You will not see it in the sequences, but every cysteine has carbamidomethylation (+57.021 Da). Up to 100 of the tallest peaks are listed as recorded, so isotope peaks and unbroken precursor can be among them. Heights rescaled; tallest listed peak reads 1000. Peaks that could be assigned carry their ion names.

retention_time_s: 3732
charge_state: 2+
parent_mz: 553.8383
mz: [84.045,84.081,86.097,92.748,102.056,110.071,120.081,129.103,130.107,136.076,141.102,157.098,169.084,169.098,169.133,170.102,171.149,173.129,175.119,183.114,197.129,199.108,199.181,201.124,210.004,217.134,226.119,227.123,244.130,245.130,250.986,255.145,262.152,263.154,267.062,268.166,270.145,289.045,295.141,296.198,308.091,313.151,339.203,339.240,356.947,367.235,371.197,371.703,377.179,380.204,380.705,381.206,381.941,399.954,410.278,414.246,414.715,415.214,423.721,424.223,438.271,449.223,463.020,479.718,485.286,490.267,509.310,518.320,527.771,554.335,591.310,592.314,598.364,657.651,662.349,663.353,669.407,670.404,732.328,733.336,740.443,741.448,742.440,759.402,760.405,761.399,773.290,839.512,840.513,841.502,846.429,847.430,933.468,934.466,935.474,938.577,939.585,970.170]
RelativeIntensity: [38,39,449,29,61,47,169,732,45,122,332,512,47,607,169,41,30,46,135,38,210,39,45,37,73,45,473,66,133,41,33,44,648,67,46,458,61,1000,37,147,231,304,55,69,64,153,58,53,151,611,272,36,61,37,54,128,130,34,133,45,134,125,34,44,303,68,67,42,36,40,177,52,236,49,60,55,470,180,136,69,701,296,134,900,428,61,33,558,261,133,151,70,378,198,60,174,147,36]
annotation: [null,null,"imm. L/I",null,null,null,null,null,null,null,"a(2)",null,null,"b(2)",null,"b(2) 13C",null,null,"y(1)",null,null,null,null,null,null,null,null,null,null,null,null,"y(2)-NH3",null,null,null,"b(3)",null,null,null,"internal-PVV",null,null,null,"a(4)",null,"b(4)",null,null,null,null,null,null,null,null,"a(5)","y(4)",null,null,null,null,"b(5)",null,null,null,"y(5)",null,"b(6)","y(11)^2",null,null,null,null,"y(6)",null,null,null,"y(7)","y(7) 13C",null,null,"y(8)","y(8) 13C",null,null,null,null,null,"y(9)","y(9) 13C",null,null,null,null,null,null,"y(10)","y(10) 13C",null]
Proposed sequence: APVVAAIAAAPR
How sure: 99%
Not ruled out: nothing close
Bond coverage: 9 of 11 | Protein: Cuticle protein, putative (IscW_ISCW016304, B7P5P9) | Protein positions: 101-112 | Precursor neutral mass: 1105.662 Da

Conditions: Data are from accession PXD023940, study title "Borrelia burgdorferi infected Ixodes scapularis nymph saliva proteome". The protease here was trypsin. MS/MS acquired on Q Exactive.